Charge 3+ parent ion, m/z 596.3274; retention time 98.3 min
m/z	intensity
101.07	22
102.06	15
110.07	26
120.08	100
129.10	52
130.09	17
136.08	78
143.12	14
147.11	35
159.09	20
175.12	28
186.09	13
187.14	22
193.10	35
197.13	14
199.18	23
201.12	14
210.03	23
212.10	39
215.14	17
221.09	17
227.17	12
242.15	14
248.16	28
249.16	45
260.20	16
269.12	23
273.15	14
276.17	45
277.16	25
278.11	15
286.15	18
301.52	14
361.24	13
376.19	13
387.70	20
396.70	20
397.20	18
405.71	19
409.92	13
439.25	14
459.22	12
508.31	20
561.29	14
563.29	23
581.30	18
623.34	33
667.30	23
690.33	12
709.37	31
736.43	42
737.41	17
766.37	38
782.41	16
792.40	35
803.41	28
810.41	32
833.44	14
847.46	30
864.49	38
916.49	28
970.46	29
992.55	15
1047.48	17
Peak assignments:
- y_1 +K, 147.11
- y_2 +T, 248.16
- y_3 +L, 361.24
- y_4 +F, 508.31
- y_5 +D, 623.34
- y_6 +I, 736.43
- b_2 +ER, 286.15
- b_5 +PPT, 581.30
- b_6 +Q, 709.37
- b_7 +T, 810.41
- b_7++, 405.71
- y_1-H2O, 129.10
- y_1-NH3, 130.09
- y_7-NH3, 847.46
- b_2-NH3, 269.12
- b_5-H2O, 563.29
- b_7-H2O, 792.40
- b_7-H2O++, 396.70
- b_7-NH3++, 397.20
- a_1, 102.06
- a_7, 782.41
- internal-IDF, 376.19
- Imm-Q, 101.07
- Imm-F, 120.08
Candidate: ERPPTQTLQIDFLTK
How sure: 99%
Other candidates: -
Elemental formula: C80H131N21O25 | Theoretical neutral mass: 1785.9625 Da | Mass error: -1.2 ppm | Intensity explained: 42% | Cleavages seen: 10 of 14 | Neutral mass: 1785.960 Da

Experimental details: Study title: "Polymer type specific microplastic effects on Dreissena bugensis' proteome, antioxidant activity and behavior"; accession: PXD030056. Sample source (organism): Dreissena rostriformis bugensis. Sample conditions: material: digestive gland. Protein cleavage by trypsin. Measured on Q Exactive HF-X.